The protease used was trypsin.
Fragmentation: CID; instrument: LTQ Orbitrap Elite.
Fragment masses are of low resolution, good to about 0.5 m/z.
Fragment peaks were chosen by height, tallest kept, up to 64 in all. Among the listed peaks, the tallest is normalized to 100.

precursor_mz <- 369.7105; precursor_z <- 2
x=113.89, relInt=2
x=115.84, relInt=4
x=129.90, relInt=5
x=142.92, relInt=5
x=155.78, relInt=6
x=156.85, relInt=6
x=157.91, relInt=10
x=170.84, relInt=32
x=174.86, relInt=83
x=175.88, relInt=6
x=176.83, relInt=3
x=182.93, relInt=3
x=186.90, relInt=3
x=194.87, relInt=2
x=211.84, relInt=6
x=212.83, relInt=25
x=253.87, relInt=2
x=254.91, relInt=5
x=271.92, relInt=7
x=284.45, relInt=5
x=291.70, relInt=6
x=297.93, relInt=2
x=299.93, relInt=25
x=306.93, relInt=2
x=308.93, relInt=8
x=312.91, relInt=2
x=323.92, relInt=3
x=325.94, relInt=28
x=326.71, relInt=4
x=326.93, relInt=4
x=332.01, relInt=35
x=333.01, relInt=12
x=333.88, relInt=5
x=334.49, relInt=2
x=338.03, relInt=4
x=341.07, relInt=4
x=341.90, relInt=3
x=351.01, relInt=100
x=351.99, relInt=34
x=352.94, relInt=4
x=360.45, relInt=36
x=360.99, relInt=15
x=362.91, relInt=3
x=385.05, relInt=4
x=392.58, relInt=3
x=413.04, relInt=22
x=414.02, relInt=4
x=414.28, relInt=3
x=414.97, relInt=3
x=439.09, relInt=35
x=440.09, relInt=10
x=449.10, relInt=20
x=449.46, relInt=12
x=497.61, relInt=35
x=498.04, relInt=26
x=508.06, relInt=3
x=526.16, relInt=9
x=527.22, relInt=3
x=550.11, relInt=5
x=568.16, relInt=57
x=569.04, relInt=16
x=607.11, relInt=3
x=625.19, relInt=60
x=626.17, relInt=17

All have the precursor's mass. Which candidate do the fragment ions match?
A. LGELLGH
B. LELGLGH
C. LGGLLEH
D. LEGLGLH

LGELLGH, labeled A.

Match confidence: confident
Ions assigned: a2+ 142.92; b2+ 170.84; y2-H2O+ 194.87; y2+ 212.83; a3+ 271.92; b3+ 299.93; y3-NH3+ 308.93; y3+ 325.94; parent-H2O++ 360.45; b4+ 413.04; b4+ isotope 414.02; y4+ 439.09; y4+ isotope 440.09; b5-H2O+ 508.06; b5+ 526.16; b5+ isotope 527.22; y5-H2O+ 550.11; y5+ 568.16; y5+ isotope 569.04; y6-H2O+ 607.11; y6+ 625.19; y6+ isotope 626.17